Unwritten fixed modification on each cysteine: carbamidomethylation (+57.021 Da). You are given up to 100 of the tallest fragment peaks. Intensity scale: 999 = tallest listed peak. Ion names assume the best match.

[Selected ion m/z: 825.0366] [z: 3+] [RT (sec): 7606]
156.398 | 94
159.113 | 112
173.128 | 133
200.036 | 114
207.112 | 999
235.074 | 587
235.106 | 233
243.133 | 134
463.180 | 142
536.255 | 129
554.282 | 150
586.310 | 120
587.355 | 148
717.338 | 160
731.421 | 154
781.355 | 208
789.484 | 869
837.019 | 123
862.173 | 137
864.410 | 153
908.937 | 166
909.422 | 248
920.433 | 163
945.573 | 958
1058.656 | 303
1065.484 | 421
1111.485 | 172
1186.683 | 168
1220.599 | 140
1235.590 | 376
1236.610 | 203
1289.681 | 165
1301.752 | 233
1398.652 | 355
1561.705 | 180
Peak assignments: {"y4": 554.282, "y5": 717.338, "y6": 864.410, "y8": 1065.484, "y10": 1235.590, "y11": 1398.652, "y12": 1561.705, "y14(2+)": 920.433, "b2": 235.106, "b7": 781.355, "y18-NH3(2+)": 1111.485, "a2": 207.112}
Candidates:
1. SFEGNVFMYYGLSNFYQNHR (99%)
Mods: none | Chemical formula: C114H153N29O32S | Mass error: -3.1 ppm | Bonds covered: 10 of 19 | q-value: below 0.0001 | Taxon: Homo sapiens | Precursor neutral mass: 2472.088 Da | Stretches of unproven order: S1-F2, E3-V6, G11-L12, S13-N14, Q17-R20
Further peaks fit a co-eluting peptide: SM(ox)LDQLGVPLYAVVK [z=2] - b2 235.074, y7 789.484, y9 945.573, y10 1058.656, y12 1301.752

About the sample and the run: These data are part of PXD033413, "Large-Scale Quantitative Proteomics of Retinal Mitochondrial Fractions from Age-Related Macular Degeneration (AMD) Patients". The sample is from Homo sapiens. Experimental condition: material: retinal pigment epithelium, organelle-enriched fraction; clinical group: early AMD (Minnesota Grading System stage 2). Cleavage enzyme: trypsin. The instrument in this experiment was Orbitrap Fusion Lumos.